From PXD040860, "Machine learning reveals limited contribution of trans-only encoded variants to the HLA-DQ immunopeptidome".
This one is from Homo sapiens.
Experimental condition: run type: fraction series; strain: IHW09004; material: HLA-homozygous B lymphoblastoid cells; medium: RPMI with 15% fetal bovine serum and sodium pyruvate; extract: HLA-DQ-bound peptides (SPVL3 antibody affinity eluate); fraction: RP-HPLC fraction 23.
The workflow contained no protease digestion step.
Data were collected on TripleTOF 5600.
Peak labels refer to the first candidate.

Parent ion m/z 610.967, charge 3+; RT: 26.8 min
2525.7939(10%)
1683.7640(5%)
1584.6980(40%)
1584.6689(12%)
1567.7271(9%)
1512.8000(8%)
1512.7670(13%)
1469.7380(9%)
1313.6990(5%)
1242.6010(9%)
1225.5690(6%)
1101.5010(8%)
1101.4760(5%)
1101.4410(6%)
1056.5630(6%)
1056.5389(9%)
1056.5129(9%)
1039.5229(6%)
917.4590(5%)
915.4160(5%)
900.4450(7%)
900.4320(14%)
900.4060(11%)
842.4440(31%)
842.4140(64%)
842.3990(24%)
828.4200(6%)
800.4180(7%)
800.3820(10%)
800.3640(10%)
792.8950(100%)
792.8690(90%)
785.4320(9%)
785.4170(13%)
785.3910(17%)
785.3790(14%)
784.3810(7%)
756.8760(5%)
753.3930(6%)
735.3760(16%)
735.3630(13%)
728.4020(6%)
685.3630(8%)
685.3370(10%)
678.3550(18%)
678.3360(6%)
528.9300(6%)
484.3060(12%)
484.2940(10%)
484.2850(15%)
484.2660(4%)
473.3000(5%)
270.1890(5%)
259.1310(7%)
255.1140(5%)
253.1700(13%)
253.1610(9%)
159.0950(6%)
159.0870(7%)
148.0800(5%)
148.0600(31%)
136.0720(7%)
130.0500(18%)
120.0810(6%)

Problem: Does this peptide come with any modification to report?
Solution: Negative.

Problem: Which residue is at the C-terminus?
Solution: That is glutamate (E).

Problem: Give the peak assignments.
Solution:
m/z 148.0600: y1
m/z 270.1890: b2
m/z 484.2850: b4
m/z 785.3910: b6
m/z 900.4320: b7
m/z 1056.5129: b8
m/z 1242.6010: b9
m/z 678.3550: b10 2+
m/z 1469.7380: b11
m/z 735.3630: b11 2+
m/z 1584.6980: b12
m/z 792.8690: b12 2+
m/z 1683.7640: b13
m/z 842.4140: b13 2+
m/z 130.0500: y1-H2O
m/z 253.1700: b2-NH3
m/z 1039.5229: b8-NH3
m/z 1225.5690: b9-NH3
m/z 1567.7271: b12-NH3
m/z 784.3810: b12-NH3 2+

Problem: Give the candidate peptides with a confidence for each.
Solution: LRVDWDDRWINDVE - 99%

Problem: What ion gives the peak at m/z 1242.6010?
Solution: Identity of m/z 1242.6010: b9 - the first 9 residues (LRVDWDDRW), charge 1+.

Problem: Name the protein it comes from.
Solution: Sodium/potassium-transporting ATPase subunit alpha-1 (ATP1A1, P05023), residues 886 to 899.